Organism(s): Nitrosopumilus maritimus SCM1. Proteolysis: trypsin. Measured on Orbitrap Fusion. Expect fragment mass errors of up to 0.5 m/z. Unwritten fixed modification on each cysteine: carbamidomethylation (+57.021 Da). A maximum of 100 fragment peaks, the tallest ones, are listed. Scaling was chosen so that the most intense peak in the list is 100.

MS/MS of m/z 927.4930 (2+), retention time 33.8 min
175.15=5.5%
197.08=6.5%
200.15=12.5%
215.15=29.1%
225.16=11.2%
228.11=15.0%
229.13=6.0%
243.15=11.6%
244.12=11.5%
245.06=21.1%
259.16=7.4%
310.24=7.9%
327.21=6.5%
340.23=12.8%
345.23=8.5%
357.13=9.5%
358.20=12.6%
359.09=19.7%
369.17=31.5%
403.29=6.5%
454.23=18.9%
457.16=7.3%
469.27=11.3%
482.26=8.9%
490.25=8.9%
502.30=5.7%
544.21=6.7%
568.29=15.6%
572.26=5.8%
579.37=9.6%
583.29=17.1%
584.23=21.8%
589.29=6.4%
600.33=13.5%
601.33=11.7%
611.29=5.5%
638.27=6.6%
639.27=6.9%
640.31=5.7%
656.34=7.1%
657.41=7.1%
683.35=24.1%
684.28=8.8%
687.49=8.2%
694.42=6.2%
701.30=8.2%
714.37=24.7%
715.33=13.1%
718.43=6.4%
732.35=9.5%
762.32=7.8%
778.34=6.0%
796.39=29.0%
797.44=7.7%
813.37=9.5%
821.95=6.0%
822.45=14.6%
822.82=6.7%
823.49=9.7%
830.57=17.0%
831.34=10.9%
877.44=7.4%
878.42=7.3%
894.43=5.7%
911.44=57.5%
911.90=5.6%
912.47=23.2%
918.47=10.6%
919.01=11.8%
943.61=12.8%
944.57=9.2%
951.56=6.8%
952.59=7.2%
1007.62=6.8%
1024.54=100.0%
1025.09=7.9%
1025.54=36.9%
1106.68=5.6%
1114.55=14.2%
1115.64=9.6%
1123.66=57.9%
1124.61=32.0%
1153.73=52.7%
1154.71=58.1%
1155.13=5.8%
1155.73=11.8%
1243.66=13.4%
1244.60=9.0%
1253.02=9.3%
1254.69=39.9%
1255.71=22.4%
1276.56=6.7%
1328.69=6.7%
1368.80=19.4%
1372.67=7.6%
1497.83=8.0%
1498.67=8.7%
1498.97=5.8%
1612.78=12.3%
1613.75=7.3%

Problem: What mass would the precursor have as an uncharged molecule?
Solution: 1852.971 Da = 2 × (m/z − 1.00728).

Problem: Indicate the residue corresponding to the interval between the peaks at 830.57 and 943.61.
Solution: Here the gap is 113.04, a match for leucine or isoleucine (L/I) with its residue mass of 113.08.

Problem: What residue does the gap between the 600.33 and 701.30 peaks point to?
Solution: With a residue mass of 101.05, threonine (T) matches the gap of 100.97.

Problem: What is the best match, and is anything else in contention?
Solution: NLENETPILTINVGGNR, 0.99

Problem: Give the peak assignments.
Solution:
175.15,y1
200.15,a2
228.11,b2
340.23,b3-NH3
357.13,b3
403.29,y4
454.23,b4-NH3
502.30,y5
572.26,a5
583.29,b5-NH3
600.33,b5
683.35,b6-H2O or y13-H2O²⁺
701.30,b6
830.57,y8
894.43,b8-NH3
911.44,b8
918.47,precursor-H2O²⁺
943.61,y9
944.57,y9 isotope
1007.62,b9-NH3
1024.54,b9
1153.73,y11
1254.69,y12
1255.71,y12 isotope
1497.83,y14
1498.67,y14 isotope

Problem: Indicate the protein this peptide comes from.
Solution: NAD kinase (nadK, A9A5D7), residues 85 to 101.

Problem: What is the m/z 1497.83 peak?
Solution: The ion observed at m/z 1497.83 is y14. It represents the last 14 residues (NETPILTINVGGNR), charge 1+.

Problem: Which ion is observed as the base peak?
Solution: For m/z 1024.54, the assignment is b9: the first 9 residues (NLENETPIL), charge 1+.